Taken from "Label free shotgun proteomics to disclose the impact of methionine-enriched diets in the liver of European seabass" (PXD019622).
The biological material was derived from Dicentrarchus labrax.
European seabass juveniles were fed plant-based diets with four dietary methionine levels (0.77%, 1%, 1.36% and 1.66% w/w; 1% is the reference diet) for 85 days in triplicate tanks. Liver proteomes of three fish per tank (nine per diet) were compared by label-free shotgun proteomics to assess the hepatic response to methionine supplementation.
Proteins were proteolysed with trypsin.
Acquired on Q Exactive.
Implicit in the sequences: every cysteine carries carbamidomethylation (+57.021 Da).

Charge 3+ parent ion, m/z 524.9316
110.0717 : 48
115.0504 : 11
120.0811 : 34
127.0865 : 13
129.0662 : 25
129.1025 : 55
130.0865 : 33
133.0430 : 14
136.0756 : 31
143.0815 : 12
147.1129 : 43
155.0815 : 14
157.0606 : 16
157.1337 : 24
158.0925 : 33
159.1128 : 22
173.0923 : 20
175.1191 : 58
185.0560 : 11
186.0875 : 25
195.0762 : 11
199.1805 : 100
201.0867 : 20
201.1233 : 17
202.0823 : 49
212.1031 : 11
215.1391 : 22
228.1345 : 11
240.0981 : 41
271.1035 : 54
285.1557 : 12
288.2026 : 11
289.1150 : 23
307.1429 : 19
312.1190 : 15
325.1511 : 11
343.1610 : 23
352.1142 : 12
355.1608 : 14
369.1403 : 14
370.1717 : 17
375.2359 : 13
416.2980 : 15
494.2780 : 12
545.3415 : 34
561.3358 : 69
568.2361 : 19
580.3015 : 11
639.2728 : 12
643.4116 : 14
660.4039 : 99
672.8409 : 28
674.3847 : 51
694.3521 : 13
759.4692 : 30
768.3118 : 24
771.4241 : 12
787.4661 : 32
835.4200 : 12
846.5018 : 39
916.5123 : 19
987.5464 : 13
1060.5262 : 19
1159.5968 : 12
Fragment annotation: y1 at 175.1191, y3 at 416.2980, y4 at 545.3415, y5 at 674.3847, y6 at 787.4661, y7 at 916.5123, y8 at 987.5464, y8^2 at 494.2780, y1-17 at 158.0925, b2-17 at 240.0981, b3-17 at 369.1403, b5-18 at 568.2361, b6-18 at 639.2728, b7-18 at 768.3118
Plausible peptides:
#1 QQEAEAELEELKR | 99%
Elemental formula: C65H109N19O26; Calculated monoisotopic mass: 1571.7791 Da; Precursor error: -3.9 ppm; Share of listed intensity explained: 23%; Bonds covered: 7 of 12; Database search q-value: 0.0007; Protein match: Non-muscle caldesmon (cald1a, A0A8C4HGR1); Protein positions: 381-393; Stretches of unproven order: Q1-E5, L11-K12